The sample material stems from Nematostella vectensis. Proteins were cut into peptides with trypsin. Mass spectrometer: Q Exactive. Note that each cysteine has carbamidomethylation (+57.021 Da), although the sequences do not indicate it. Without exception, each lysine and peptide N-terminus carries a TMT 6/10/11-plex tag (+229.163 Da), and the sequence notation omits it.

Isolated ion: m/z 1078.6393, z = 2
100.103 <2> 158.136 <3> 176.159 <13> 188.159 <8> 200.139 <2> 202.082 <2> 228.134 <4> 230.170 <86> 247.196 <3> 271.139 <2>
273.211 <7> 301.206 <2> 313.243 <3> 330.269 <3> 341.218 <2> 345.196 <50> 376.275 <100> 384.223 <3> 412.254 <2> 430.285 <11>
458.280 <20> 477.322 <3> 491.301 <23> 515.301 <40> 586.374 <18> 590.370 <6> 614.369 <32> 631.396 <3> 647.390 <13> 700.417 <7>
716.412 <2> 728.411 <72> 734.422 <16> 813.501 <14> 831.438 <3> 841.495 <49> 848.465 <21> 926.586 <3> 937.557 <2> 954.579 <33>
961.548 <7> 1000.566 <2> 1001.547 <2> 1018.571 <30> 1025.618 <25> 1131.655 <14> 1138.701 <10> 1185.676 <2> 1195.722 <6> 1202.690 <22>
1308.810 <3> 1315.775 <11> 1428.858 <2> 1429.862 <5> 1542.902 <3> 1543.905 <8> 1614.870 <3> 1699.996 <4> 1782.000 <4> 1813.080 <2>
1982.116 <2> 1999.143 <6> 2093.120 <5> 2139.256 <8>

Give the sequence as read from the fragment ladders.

For the precursor at m/z 1078.6393 in charge state 2+, the neutral mass is 2155.264 Da.

y series, C-terminal residue first, counted from water plus a proton (19.018):
y1 376.275: +357.257 = K(+229.16)
y2 491.301: +115.026 = D
y3 590.370: +99.069 = V
y4 647.390: +57.020 = G
y5 734.422: +87.032 = S
y6 848.465: +114.043 = N
y7 961.548: +113.083 = L/I
y8 1018.571: +57.023 = G
y9 1131.655: +113.084 = L/I
y10 1202.690: +71.035 = A
y11 1315.775: +113.085 = L/I
y12 1428.858: +113.083 = L/I
y13 1542.902: +114.044 = N
Last y -> MH+ (whole peptide): 613.37 = unidentified residues

b-ion ladder, read starting at the N-terminus, from a single proton (1.007):
b1 345.196: +344.189 = D with the terminal +229.16
b2 458.280: +113.084 = L/I
b3 515.301: +57.021 = G
b4 614.369: +99.068 = V
b5 728.411: +114.042 = N
b6 841.495: +113.084 = L/I
b7 954.579: +113.084 = L/I
b8 1025.618: +71.039 = A
b9 1138.701: +113.083 = L/I
b10 1195.722: +57.021 = G
b11 1308.810: +113.088 = L/I

The peptide DLGVNIIALGINSGVDK is the match, with a theoretical mass of 2155.262 Da. The masses do not tell L from I, so that choice is not read from the ladders.

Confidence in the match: near certain, 99%
Interpreted peaks: {"200.14": "int NI-CO", "202.08": "int NS", "228.13": "int NI", "230.17": "cleaved tag", "271.14": "int GVN", "341.22": "int NII", "345.20": "b1", "376.28": "y1", "384.22": "int LGVN", "412.25": "int NIIA", "430.29": "a2", "458.28": "b2", "491.30": "y2", "515.30": "b3", "586.37": "a4", "590.37": "y3", "614.37": "b4", "647.39": "y4", "700.42": "a5", "716.41": "y5-H2O", "728.41": "b5", "734.42": "y5", "813.50": "a6", "831.44": "y6-NH3", "841.50": "b6", "848.47": "y6", "926.59": "a7", "937.56": "b7-NH3", "954.58": "b7", "961.55": "y7", "1000.57": "y8-H2O", "1001.55": "y8-NH3", "1018.57": "y8", "1025.62": "b8", "1131.66": "y9", "1138.70": "b9", "1195.72": "b10", "1202.69": "y10", "1308.81": "b11", "1315.78": "y11", "1428.86": "y12", "1542.90": "y13"}